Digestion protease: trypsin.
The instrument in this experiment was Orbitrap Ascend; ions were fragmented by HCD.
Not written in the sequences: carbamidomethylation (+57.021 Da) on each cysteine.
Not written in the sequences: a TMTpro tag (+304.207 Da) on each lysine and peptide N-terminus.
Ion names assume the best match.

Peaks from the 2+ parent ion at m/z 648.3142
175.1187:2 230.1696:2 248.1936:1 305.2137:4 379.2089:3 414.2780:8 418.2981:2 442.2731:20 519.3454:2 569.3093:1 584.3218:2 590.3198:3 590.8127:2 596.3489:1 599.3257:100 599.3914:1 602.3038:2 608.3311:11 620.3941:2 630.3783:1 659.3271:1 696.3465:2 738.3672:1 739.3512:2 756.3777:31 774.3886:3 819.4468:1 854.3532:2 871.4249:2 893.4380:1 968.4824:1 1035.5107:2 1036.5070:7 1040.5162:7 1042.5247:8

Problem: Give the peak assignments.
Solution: y1 +R (175.12) | y3 +FG (379.21) | y8 (854.35) | b1 +H (442.27) | b3 +PG (596.35) | y6-H3PO4 (602.30) | y7-H3PO4 (659.33) | y8-H3PO4 (756.38) | b6-H3PO4 (819.45) | a1 (414.28) | precursor-H3PO4++ (599.33) | whole tag (305.21)

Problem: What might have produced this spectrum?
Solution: HPGPGS(+79.97)FGR (prob. 99%)

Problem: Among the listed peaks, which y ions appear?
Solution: y1, y3 and y8.

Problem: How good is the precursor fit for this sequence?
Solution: The calculated m/z is 648.3145, so the error is -0.4 ppm.

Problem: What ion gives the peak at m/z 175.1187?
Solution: Ion y1 is the peak at m/z 175.1187: the last residue (R), charge 1+.